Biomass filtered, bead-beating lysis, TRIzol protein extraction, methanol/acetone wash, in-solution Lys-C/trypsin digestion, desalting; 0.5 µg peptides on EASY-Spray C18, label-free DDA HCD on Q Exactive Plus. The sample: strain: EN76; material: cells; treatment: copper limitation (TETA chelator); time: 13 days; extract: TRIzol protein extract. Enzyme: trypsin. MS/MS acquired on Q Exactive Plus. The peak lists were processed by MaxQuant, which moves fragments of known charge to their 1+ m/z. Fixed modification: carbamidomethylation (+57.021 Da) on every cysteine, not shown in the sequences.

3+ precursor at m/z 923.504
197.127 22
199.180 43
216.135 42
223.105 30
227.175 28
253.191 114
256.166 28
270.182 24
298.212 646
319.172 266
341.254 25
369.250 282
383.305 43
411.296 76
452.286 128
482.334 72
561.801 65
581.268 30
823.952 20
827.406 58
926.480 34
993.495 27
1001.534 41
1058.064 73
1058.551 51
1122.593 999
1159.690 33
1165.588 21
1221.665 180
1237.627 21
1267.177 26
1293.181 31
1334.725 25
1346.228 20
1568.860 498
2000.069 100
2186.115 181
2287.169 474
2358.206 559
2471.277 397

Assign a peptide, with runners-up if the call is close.
1. IAILATADSESKPHLVPVVFVFDGSR, probability 0.99

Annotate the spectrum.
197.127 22 int. VP
199.180 43 int. IL-CO
216.135 42 int. SK
223.105 30 ?
227.175 28 int. IL
253.191 114 ?
256.166 28 ?
270.182 24 ?
298.212 646 b3
319.172 266 y3
341.254 25 ?
369.250 282 int. AILA
383.305 43 a4
411.296 76 b4
452.286 128 ?
482.334 72 b5
561.801 65 y10(2+)
581.268 30 y5
823.952 20 b16(2+)
827.406 58 y7
926.480 34 y8
993.495 27 ?
1001.534 41 ?
1058.064 73 ?
1058.551 51 ?
1122.593 999 y10
1159.690 33 ?
1165.588 21 ?
1221.665 180 y11
1237.627 21 ?
1267.177 26 ?
1293.181 31 ?
1334.725 25 ?
1346.228 20 ?
1568.860 498 y14
2000.069 100 y18
2186.115 181 y20
2287.169 474 y21
2358.206 559 y22
2471.277 397 y23